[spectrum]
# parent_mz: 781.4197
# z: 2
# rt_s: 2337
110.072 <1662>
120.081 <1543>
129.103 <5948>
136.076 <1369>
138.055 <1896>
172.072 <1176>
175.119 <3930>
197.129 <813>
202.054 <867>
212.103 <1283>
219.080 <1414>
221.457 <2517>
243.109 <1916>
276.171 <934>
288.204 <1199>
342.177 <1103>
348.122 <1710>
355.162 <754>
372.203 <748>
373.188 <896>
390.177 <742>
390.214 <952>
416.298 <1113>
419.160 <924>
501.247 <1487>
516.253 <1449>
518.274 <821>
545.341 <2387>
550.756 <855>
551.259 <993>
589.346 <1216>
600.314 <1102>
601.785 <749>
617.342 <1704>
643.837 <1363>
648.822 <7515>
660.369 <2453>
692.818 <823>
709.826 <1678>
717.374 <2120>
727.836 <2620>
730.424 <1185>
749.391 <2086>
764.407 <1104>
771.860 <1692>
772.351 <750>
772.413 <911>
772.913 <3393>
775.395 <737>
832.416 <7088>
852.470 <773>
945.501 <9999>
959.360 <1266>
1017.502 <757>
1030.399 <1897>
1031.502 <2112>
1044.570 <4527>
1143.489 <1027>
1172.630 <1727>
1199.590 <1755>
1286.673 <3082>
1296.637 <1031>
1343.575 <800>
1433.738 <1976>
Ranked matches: {"KFNQVLGDDEKLR": 0.99}
Elemental formula: C68H112N20O22
Theoretical neutral mass: 1560.8260 Da
Share of listed intensity explained: 54%
Cleavages seen: 12 of 12
Protein's organism: Homo sapiens
Observed mass: 1560.825 Da
Stretches of unproven order: none
Explained peaks:
945.501	y8
832.416	y7
1044.570	y9
175.119	y1
772.913	p-NH3++
1286.673	y11
660.369	y5
545.341	y4
717.374	y12++
1433.738	y12
243.109	NQ internal
1172.630	y10
617.342	b5
120.081	imm. F
501.247	b4-NH3
643.837	y11++
589.346	a5
288.204	y2
730.424	b6
416.298	y3
342.177	NQV internal
600.314	b5-NH3
390.214	b3
276.171	b2
772.413	p-H2O++
373.188	b3-NH3
518.274	b4
1017.502	b9
372.203	b3-H2O
390.177	FNQ internal
775.395	y6

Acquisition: The sample under study is from Homo sapiens. Sample details: material: kidney tissue; method: LC-MS/MS, Q Exactive HF. The protease here was trypsin. Method used for fragmentation: HCD.